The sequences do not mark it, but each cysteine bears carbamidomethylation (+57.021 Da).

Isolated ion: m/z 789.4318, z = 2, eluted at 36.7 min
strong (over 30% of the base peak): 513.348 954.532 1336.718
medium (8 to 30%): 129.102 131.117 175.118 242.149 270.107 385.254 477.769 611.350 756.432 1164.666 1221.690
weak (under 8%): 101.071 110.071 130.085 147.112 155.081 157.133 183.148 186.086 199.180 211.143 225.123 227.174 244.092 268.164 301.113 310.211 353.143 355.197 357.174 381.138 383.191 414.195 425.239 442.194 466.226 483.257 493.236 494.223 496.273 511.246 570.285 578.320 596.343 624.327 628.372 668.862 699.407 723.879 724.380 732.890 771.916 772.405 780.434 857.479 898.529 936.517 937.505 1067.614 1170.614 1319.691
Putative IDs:
  IQDGPLPTGADKPLR (90%)
Mods: none | Elemental formula: C69H116N20O22 | Calculated mass: 1576.8573 Da | Explained intensity: 81% | Cleavages seen: 13 of 14 | Organism: Homo sapiens | Residues whose order the peaks leave open: P13-L14
Peak annotations: [(101.071, "immonium Q"), (155.081, "internal GP"), (175.118, "y1+"), (183.148, "internal PL-CO"), (211.143, "internal PL"), (225.123, "b2-NH3+"), (242.149, "b2+"), (244.092, "internal QD"), (268.164, "internal GPL"), (270.107, "internal DGP"), (301.113, "internal QDG"), (357.174, "b3+"), (383.191, "internal DGPL"), (385.254, "y3+"), (414.195, "b4+"), (442.194, "internal PTGAD"), (477.769, "y9++"), (483.257, "a5+"), (493.236, "b5-H2O+"), (494.223, "b5-NH3+"), (511.246, "b5+"), (513.348, "y4+"), (570.285, "internal PTGADK"), (611.350, "y12++"), (624.327, "b6+"), (628.372, "y5+"), (668.862, "y13++"), (699.407, "y6+"), (723.879, "y14-H2O++"), (724.380, "y14-NH3++"), (732.890, "y14++"), (756.432, "y7+"), (780.434, "precursor-H2O++"), (857.479, "y8+"), (936.517, "y9-H2O+"), (937.505, "y9-NH3+"), (954.532, "y9+"), (1067.614, "y10+"), (1164.666, "y11+"), (1221.690, "y12+"), (1319.691, "y13-NH3+"), (1336.718, "y13+")]

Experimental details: Organism: Homo sapiens. Experimental condition: material: liver tissue; method: LC-MS/MS, Q Exactive HF. Note that fragmentation was by HCD.